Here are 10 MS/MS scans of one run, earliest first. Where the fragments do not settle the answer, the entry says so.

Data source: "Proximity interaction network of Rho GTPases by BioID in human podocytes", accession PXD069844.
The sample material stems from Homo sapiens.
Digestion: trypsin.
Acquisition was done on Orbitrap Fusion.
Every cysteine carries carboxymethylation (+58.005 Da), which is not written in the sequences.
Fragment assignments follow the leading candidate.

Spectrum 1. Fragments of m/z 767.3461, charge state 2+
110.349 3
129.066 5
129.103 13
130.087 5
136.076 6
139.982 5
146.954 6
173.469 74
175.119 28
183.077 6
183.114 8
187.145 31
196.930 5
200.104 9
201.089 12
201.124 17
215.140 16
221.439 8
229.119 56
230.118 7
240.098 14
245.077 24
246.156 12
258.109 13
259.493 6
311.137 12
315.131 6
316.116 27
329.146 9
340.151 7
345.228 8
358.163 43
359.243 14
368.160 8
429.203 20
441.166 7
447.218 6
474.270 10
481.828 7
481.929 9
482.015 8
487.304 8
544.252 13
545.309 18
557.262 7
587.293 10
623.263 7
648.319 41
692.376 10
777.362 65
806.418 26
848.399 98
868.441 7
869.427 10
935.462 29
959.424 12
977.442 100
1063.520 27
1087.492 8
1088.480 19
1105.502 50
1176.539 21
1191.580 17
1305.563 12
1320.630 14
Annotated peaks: 175.12 [y1], 359.24 [y3], 487.30 [y4], 648.32 [y5], 777.36 [y6], 848.40 [y7], 977.44 [y8], 1105.50 [y9], 1176.54 [y10], 229.12 [b2], 358.16 [b3], 429.20 [b4], 557.26 [b5], 959.42 [y8-H2O], 1087.49 [y9-H2O], 1088.48 [y9-NH3], 544.25 [y9-H2O(2+)], 340.15 [b3-H2O], 201.12 [a2], 183.08 [internal EA-H2O], 200.10 [internal AQ], 201.09 [internal EA], 240.10 [internal QE-H2O], 245.08 [internal DE], 258.11 [internal QE], 311.14 [internal EAQ-H2O], 316.12 [internal DEA], 329.15 [internal EAQ]
Interpretation: LDEAQEAECQALR
Probability: 0.99
Competing matches: none
Chemical formula: C61H100N18O26S | Intensity explained: 62% | Protein's organism: Homo sapiens | Order taken from the database: L1-D2, A11-L12
Looks chimeric with: TLEQQENFAEVAR, charge 2, m/z 767.88; its peaks: 215.14 [b2], 246.16 [y2], 345.23 [y3], 474.27 [y4], 545.31 [y5], 692.38 [y6], 806.42 [y7], 935.46 [y8], 1063.52 [y9], 1191.58 [y10], 1320.63 [y11]

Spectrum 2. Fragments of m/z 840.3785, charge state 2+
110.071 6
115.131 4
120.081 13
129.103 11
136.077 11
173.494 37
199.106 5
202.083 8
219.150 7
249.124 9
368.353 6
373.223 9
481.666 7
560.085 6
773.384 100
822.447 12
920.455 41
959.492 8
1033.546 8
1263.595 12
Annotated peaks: 373.22 [y3], 773.38 [y7], 920.46 [y8], 1033.55 [y9], 1263.60 [y11], 202.08 [b2], 120.08 [imm(F)]
Interpretation: NSSQDDLFPTSDTPR
Probability: 0.90
Competing matches: none
Chemical formula: C69H106N20O29 | Intensity explained: 60% | Protein's organism: Homo sapiens | Order taken from the database: N1-S2, S3-Q4, P9-D12, T13-R15

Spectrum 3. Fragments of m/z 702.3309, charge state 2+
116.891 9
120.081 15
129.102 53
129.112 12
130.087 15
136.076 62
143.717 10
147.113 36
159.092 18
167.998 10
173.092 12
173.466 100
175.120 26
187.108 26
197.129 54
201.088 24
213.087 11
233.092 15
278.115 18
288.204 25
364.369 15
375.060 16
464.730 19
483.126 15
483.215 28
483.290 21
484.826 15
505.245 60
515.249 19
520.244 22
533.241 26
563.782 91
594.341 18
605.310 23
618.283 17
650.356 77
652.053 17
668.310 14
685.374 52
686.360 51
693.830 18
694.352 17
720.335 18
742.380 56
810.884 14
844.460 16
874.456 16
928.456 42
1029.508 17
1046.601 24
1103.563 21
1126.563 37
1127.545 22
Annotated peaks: 175.12 [y1], 605.31 [y5], 742.38 [y6], 928.46 [y7], 464.73 [y7(2+)], 1029.51 [y8], 515.25 [y8(2+)], 1126.56 [y9], 563.78 [y9(2+)], 278.12 [b2], 693.83 [p-NH3(2+)], 136.08 [imm(Y)], 159.09 [imm(W)]
Interpretation: YNPTWHCIVGR
Probability: 0.99
Competing matches: none
Chemical formula: C63H90N18O17S | Intensity explained: 30% | Order taken from the database: Y1-N2, C7-G10

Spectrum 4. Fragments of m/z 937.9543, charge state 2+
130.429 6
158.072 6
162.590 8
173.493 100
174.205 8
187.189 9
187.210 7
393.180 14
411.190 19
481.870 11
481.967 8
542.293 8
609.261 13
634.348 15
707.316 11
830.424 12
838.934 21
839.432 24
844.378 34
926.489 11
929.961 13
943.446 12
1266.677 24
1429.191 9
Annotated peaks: 707.32 [y7], 844.38 [y8], 943.45 [y9], 1266.68 [y12], 838.93 [y16(2+)], 393.18 [b4], 609.26 [b6], 830.42 [y16-NH3(2+)], 411.19 [internal SPPE], 839.43 [y16(2+)+i]
Interpretation: [Gln->pyro-Glu]-QSPPESPILVHCSAGVGR
Probability: 0.90
Competing matches: none
Chemical formula: C80H127N23O27S | Intensity explained: 46% | Protein's organism: Homo sapiens | Order taken from the database: Q1-S2, E5-S6, P7-L9, C12-R18

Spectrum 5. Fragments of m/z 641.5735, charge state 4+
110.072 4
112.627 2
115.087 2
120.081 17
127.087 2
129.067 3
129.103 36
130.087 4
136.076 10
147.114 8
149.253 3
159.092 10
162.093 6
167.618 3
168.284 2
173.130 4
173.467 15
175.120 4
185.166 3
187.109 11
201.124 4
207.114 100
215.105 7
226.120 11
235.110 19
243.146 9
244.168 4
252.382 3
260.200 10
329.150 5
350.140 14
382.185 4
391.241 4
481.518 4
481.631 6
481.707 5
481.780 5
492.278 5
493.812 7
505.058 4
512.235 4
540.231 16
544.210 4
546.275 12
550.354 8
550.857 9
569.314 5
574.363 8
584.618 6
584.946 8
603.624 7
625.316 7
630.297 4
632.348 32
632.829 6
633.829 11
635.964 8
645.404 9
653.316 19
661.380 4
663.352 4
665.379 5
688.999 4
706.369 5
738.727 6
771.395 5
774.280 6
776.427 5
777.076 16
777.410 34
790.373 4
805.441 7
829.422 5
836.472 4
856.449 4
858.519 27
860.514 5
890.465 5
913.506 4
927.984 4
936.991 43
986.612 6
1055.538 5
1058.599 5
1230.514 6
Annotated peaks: 147.11 [y1], 260.20 [y2], 574.36 [y6], 645.40 [y7], 858.52 [y10], 986.61 [y11], 493.81 [y11(2+)], 550.35 [y12(2+)], 665.38 [y14(2+)], 936.99 [y19(2+)], 738.73 [y22(3+)], 777.08 [y23(3+)], 235.11 [b2], 350.14 [b3], 129.10 [y1-H2O], 130.09 [y1-NH3], 927.98 [y19-H2O(2+)], 207.11 [a2], 243.15 [internal KGG], 329.15 [internal DVN], 120.08 [imm(F)], 550.86 [y12(2+)+i], 777.41 [y23(3+)+i]
Interpretation: SFDVNKPGCEVDDLKGGVAGGSILK
Probability: 0.90
Competing matches: none
Chemical formula: C110H179N29O39S | Intensity explained: 51% | Order taken from the database: S1-F2, V4-K6, P7-V11, G16-V18, G20-I23

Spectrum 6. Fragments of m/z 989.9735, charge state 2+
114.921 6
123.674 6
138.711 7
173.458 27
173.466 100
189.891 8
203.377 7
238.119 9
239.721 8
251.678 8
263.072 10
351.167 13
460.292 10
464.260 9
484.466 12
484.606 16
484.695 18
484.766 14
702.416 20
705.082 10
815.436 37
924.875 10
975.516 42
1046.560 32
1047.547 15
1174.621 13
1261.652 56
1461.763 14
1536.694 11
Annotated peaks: 460.29 [y4], 702.42 [y6], 975.52 [y9], 1046.56 [y10], 1174.62 [y11], 1261.65 [y12], 1461.76 [y14], 815.44 [y16(2+)], 263.07 [b2]
Interpretation: TCSPASLSQASADLEATLR
Probability: 0.99
Competing matches: none
Chemical formula: C80H135N23O33S | Intensity explained: 43% | Protein's organism: Homo sapiens | Order taken from the database: T1-C2, P4-A5, S6-L7, S11-D13, L14-E15, A16-R19

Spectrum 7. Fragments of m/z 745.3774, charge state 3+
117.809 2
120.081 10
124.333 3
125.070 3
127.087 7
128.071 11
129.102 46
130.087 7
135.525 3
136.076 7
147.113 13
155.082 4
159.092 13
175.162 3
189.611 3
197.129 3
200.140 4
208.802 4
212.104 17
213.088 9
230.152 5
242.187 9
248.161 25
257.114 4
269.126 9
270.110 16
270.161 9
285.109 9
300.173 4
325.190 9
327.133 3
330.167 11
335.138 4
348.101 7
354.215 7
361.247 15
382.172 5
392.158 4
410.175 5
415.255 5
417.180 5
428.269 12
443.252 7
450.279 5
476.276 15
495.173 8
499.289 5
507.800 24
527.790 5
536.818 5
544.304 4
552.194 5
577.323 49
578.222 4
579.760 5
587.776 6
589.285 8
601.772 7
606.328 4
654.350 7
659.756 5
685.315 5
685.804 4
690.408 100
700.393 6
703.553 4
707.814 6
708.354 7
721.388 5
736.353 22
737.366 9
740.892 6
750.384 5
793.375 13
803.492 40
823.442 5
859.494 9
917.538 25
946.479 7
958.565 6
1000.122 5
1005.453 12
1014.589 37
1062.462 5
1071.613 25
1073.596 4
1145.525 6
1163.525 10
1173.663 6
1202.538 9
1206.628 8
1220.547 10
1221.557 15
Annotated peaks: 147.11 [y1], 248.16 [y2], 361.25 [y3], 476.28 [y4], 577.32 [y5], 690.41 [y6], 803.49 [y7], 917.54 [y8], 1014.59 [y9], 507.80 [y9(2+)], 1071.61 [y10], 721.39 [y14(2+)], 823.44 [y16(2+)], 242.19 [b2], 428.27 [b3], 589.29 [b4], 736.35 [b5], 793.38 [b6], 1005.45 [b8], 1163.53 [b10], 1220.55 [b11], 129.10 [y1-H2O], 130.09 [y1-NH3], 230.15 [y2-H2O], 499.29 [y9-NH3(2+)], 527.79 [y10-NH3(2+)], 740.89 [y15-H2O(2+)], 1145.53 [b10-H2O], 1202.54 [b11-H2O], 601.77 [b11-H2O(2+)], 707.81 [b13-NH3(2+)], 708.35 [a5], 127.09 [internal GP-CO], 155.08 [internal GP], 212.10 [internal PN], 213.09 [internal PD], 269.13 [internal GPN], 270.11 [internal GPD], 300.17 [internal IW], 325.19 [internal PNI], 327.13 [internal GPDG], 330.17 [internal LTD], 348.10 [internal WC], 417.18 [internal FGPD], 443.25 [internal ILTD], 495.17 [internal WCF], 552.19 [internal WCFG], 654.35 [internal PNILTD], 120.08 [imm(F)], 159.09 [imm(W)], 1221.56 [b11+i]
Interpretation: KIWCFGPDGTGPNILTDITK
Probability: 0.99
Competing matches: none
Chemical formula: C101H156N24O31S | Intensity explained: 77% | Protein's organism: Homo sapiens | Order taken from the database: K1-I2, P7-D8, G9-T10

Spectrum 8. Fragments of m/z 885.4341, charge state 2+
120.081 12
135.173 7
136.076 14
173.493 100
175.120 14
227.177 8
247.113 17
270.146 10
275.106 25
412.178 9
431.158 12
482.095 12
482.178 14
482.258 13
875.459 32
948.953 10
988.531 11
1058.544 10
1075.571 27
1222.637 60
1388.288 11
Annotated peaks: 175.12 [y1], 875.46 [y7], 988.53 [y8], 1075.57 [y9], 1222.64 [y10], 275.11 [b2], 1058.54 [y9-NH3], 431.16 [b4-H2O], 247.11 [a2], 227.18 [internal LL], 120.08 [imm(F)]
Interpretation: LCSSVFSLSEEELLR
Probability: 0.90
Competing matches: none
Chemical formula: C76H124N18O28S | Intensity explained: 53% | Protein's organism: Homo sapiens | Order taken from the database: L1-C2, S3-V5, S9-L14

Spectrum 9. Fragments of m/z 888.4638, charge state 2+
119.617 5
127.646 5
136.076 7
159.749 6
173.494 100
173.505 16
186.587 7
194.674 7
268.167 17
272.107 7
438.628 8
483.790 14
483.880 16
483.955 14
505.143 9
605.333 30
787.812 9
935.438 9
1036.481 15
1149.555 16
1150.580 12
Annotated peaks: 935.44 [y8], 1036.48 [y9], 1149.56 [y10], 268.17 [b3-H2O]
Interpretation: LTAIDILTTCAADIQR
Probability: 0.60
Competing matches: none

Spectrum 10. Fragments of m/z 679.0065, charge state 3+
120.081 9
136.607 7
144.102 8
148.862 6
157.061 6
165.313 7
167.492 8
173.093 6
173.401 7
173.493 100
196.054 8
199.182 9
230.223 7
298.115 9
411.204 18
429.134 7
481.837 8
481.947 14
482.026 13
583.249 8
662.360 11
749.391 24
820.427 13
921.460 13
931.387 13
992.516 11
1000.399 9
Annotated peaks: 662.36 [y6], 749.39 [y7], 820.43 [y8], 992.52 [y10], 411.20 [b3-H2O]
Interpretation: EWLLAEETAATASAIEAMK
Probability: 0.90
Competing matches: none
Chemical formula: C89H143N21O31S | Intensity explained: 22% | Protein's organism: Homo sapiens | Order taken from the database: E1-A9, A10-T11, A14-K19